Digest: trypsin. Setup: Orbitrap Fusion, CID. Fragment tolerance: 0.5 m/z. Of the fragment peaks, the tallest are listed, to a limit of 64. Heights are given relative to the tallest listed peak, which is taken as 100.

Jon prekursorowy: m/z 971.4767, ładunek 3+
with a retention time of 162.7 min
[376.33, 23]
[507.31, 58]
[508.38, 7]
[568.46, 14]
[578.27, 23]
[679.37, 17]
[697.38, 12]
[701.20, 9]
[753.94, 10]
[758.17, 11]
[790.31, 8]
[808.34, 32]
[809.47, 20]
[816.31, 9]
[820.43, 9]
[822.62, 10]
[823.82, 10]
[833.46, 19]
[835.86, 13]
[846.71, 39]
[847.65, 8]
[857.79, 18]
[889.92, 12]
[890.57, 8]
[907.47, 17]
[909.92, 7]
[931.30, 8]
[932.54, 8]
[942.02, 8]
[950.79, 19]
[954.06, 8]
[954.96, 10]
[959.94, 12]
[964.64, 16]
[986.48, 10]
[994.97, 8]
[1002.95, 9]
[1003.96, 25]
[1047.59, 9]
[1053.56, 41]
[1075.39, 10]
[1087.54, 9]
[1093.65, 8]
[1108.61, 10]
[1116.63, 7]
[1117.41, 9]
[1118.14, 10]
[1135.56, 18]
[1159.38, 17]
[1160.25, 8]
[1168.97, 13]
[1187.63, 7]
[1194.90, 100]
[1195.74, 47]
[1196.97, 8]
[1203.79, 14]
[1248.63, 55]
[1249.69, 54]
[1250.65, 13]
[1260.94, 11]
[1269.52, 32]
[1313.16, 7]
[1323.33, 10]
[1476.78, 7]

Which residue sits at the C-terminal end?
It is lysine (K).

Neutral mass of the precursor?
2911.408 Da, found by subtracting 1.00728 from the m/z and multiplying the difference by 3.

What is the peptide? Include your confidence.
(+229.16)-FFGFEM(+15.99)MLPMNTGAEGVETAMK(+229.16) 85% or (+229.16)-FFGFEMM(+15.99)LPMNTGAEGVETAMK(+229.16) 15%

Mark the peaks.
y(1) 376.33 | y(2) 507.31 | y(2) M+1 508.38 | b(7)++ 568.46 | y(3) 578.27 | y(4) 679.37 | y(5)-H2O 790.31 | y(5) 808.34 | y(5) M+1 809.47 | b(12)++ 846.71 | y(15)++ 889.92 | y(6)-NH3 890.57 | y(6) 907.47 | y(16)++ 954.96 | y(7) 964.64 | b(6)-H2O 986.48 | y(8) 1093.65 | b(18)-H2O++ 1108.61 | b(18)++ or b(7)-H2O 1117.41 | b(7) 1135.56 | y(20)++ or b(20)-H2O++ 1194.90 | b(20)++ 1203.79 | b(8) 1248.63 | b(8) M+1 1249.69 | b(21)++ 1269.52 | b(10) 1476.78

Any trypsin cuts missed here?
No missed sites.

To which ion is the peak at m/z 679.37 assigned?
The ion y(4) accounts for m/z 679.37: the last 4 residues (TAMK), charge 1+.

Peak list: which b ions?
b7, b8, b10, b12, b20 and b21.